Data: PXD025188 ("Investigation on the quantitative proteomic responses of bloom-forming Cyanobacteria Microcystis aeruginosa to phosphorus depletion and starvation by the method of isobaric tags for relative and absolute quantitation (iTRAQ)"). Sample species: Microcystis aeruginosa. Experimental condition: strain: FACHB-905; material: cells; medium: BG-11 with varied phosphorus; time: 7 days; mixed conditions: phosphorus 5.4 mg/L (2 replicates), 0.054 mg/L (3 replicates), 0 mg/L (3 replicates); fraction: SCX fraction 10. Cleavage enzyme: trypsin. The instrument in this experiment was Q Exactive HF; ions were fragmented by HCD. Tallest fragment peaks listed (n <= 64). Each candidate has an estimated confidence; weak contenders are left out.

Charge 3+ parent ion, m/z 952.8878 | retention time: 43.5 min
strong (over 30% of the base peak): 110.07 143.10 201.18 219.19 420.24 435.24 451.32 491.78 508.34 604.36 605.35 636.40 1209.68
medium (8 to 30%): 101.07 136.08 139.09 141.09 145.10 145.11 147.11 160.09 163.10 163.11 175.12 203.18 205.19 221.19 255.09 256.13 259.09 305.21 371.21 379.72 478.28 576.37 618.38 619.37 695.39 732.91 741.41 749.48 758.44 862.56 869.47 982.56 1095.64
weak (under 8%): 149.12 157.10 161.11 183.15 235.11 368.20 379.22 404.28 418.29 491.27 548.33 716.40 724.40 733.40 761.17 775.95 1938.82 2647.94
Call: [+304.2054]-DALHQLINPTGLGGFGVLIQGK[+304.2054]
Confidence in the match: secure, 99%
PTMs: an iTRAQ 8-plex tag on the N-terminus and an iTRAQ 8-plex tag on K22 | Elemental formula: C116[13C]14H214N34[15N]2O35 | Matched intensity: 58% | Backbone bonds with an ion: 14 of 21 | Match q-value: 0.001 | Protein match: Class I SAM-dependent methyltransferase (MAE_53870, B0JGE3) | Stretches of unproven order: P9-G11, L12-V17
Identified fragments:
- b5^2, 435.24
- b6^2, 491.78
- b8^2, 605.35
- b8, 1209.68
- y2, 508.34
- y1, 451.32
- b3, 604.36
- y3, 636.40
- immonium H, 110.07
- b1, 420.24
- b6, 982.56
- b7, 1095.64
- b5, 869.47
- y5, 862.56
- b4, 741.41
- y4, 749.48
- tag ion, 305.21
- y3-17, 619.37
- PTG internal, 256.13
- b10-18^2, 695.39
- b4^2, 371.21
- immonium Q, 101.07
- b11^2, 732.91
- y3-18, 618.38
- a3, 576.37
- b2, 491.27
- GV internal, 157.10
- b7^2, 548.33
- b11-17^2, 724.40